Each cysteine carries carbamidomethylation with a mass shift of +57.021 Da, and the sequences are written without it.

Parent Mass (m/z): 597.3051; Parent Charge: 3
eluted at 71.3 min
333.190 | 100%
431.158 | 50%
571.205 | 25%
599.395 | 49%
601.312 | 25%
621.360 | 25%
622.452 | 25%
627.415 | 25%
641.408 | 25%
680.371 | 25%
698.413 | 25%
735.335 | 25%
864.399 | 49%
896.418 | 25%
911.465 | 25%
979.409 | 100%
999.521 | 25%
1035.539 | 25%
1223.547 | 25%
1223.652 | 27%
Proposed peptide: VLGILAMIDEGETDWK
Match confidence: probable
Chemical formula: C80H128N18O26S; Backbone bonds with an ion: 6 of 15; Neutral mass: 1788.893 Da
Fragment annotation: 333.190 -> y(2), 979.409 -> y(8), 864.399 -> y(7), 1223.652 -> b(12)-H2O, 698.413 -> b(7), 735.335 -> y(6), 1223.547 -> y(10)

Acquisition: Proteolysis was carried out with trypsin.